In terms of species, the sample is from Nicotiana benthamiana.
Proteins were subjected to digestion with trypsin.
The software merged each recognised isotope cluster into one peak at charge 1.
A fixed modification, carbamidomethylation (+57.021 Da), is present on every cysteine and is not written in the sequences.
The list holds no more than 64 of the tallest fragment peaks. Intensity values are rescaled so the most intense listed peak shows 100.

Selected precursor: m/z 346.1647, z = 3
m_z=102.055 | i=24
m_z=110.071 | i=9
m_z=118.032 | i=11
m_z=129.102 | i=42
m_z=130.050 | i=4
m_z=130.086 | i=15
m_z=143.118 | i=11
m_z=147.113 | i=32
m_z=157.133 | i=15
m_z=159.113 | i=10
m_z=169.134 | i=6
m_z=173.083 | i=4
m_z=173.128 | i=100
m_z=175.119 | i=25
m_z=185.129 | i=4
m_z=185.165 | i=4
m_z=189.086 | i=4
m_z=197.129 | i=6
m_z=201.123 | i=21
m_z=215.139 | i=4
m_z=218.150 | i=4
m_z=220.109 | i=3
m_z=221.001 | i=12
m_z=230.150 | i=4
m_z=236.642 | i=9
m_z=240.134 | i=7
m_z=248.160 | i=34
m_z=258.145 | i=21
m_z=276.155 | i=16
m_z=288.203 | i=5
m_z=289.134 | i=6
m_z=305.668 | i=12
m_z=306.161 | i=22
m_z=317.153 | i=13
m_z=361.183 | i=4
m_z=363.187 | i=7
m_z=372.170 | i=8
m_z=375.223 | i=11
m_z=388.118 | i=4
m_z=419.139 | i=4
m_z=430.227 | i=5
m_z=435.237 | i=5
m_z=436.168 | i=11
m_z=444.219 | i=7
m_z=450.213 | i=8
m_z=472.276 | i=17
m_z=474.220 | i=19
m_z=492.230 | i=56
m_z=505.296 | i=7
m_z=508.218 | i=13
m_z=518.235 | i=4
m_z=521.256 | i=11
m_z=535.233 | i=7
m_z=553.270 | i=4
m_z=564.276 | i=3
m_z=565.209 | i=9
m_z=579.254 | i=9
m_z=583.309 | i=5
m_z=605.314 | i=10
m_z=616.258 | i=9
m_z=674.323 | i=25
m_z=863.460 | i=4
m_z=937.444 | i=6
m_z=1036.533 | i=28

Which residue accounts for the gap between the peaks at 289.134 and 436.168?
Gap: 147.034 | Match: methionine (M) with oxidation | Residue mass: 147.035

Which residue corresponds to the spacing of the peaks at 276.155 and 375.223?
The separation is 99.068, consistent with valine (V) at residue mass 99.068.

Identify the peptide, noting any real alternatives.
KCM[Oxidation]EPVEK
Confidence in the match: very strong

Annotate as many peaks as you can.
immonium E 102.06
y1-H2O 129.10
y1-NH3 130.09
y1 147.11
y4^2+ 236.64
y2-H2O 258.15
y2 276.16
b2 289.13
b3-CH4SO 372.17
y3 375.22
b3-NH3 419.14
b3 436.17
y4 472.28
b4 565.21
y5-H2O 583.31